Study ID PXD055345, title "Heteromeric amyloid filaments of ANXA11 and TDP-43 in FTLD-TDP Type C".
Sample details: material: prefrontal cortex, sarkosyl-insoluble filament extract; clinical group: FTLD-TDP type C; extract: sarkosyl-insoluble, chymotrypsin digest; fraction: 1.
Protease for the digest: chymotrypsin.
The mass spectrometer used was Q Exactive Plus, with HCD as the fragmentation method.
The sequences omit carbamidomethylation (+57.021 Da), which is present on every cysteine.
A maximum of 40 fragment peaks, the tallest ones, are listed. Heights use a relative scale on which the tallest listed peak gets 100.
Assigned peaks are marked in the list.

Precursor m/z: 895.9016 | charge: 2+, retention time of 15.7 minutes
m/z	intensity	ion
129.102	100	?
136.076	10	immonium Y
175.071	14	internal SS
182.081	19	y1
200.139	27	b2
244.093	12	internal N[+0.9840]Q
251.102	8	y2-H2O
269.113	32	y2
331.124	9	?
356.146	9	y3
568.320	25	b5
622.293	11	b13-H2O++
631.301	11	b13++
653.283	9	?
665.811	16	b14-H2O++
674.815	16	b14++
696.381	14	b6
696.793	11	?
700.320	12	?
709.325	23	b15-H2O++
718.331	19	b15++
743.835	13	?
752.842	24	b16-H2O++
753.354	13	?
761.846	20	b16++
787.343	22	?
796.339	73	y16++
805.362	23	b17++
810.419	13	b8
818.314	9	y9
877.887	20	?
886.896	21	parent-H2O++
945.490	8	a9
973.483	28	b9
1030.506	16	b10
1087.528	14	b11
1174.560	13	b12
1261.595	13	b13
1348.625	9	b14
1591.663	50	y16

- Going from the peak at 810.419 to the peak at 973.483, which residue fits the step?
  The two peaks differ by 163.064; this matches tyrosine (Y), residue mass 163.063.

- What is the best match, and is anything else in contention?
  1) AKPRN[+0.9840]QGGYGGSSSSSSY (prob. 90%)

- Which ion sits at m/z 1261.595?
  It is b13 at m/z 1261.595: the first 13 residues (AKPRNQGGYGGSS), charge 1+.

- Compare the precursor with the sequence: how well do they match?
  By calculation the m/z is 895.9006, which means an error of +1.1 ppm.

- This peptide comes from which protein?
  Heterogeneous nuclear ribonucleoprotein A1 (HNRNPA1, P09651), residues 349 to 366; it is shared, with other genes numbering 1.